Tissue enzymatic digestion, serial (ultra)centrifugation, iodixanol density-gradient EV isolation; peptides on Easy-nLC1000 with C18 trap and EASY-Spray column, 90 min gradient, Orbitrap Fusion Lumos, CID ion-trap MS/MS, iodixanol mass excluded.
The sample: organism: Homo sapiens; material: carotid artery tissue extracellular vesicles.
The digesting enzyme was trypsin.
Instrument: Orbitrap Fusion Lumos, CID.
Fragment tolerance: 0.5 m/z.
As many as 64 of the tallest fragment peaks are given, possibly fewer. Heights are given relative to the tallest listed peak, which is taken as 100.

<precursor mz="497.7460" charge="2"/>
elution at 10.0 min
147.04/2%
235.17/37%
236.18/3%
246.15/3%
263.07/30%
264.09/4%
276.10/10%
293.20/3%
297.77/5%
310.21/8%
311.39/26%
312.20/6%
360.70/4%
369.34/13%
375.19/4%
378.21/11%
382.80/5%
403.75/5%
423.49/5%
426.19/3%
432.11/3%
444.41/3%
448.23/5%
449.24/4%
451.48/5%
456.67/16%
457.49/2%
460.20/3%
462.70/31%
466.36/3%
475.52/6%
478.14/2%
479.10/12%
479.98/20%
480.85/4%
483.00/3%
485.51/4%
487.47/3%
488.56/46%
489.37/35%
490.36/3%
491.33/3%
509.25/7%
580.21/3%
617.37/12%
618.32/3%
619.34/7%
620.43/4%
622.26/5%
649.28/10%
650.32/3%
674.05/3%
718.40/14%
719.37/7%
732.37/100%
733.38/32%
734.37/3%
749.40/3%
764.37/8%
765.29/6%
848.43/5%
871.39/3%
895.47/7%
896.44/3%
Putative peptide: VYDGANEVK
Posterior probability: 0.99
Next best: nothing close
Mods: none | Explained intensity: 46% | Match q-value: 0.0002 | From protein: N-acetylmuramoyl-L-alanine amidase (amiC_1, A0A4U9RSF8)
Annotated peaks: 235.17 (a2+), 263.07 (b2+), 375.19 (y3+), 378.21 (b3+), 448.23 (y8++), 488.56 (prec-H2O++), 617.37 (y6+), 618.32 (y6+ M+1), 732.37 (y7+), 733.38 (y7+ M+1), 749.40 (b7+), 848.43 (b8+), 895.47 (y8+), 896.44 (y8+ M+1)